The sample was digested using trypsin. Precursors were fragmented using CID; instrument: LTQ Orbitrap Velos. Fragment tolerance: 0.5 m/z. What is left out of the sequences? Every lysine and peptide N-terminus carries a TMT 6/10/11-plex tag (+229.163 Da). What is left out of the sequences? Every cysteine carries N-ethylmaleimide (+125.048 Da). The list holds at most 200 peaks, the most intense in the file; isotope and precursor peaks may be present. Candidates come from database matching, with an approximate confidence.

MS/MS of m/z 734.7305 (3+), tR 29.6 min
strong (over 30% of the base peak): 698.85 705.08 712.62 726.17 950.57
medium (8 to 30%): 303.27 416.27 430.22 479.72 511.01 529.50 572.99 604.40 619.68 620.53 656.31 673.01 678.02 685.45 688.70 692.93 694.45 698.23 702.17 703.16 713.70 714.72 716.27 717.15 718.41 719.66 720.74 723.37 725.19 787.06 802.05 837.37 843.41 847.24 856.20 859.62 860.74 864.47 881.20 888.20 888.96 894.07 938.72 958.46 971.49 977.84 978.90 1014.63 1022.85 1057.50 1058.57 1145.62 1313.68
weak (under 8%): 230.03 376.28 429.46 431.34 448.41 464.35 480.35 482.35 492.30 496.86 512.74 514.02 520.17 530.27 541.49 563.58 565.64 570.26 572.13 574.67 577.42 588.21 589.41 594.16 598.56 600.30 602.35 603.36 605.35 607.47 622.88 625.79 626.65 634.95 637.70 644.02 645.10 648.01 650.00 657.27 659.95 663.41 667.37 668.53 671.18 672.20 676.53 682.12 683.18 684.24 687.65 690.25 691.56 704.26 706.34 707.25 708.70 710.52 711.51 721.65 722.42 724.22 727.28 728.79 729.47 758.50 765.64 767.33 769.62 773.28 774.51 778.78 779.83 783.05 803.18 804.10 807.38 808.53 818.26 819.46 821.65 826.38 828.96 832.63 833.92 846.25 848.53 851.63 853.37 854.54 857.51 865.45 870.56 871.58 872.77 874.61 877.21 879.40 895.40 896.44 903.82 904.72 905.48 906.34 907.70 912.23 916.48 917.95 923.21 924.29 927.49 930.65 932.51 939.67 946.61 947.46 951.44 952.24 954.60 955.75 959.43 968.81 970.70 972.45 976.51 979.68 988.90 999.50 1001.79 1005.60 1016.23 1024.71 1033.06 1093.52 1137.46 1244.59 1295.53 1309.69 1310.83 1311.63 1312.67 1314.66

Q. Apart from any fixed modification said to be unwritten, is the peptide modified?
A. No, there is none to report.

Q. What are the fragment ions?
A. {"303.27": "y3", "416.27": "y4", "600.30": "y6", "729.47": "y7", "843.41": "y8", "971.49": "y9", "1145.62": "y11", "1244.59": "y12", "1057.50": "b9", "802.05": "b14 2+", "837.37": "b15 2+", "894.07": "b16 2+", "950.57": "b17 2+", "1014.63": "b19 2+", "698.85": "y14-H2O 2+", "958.46": "b8 or y19 2+", "972.45": "y9 M+1"}

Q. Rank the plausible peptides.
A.
1. GSAQSQAVVSSQNEALLGAR (confidence 99%)

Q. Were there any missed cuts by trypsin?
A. Missed sites: 0.

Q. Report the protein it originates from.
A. Armadillo repeat containing, X-linked 4 (Armcx4, E9PWM3), residues 827 to 846.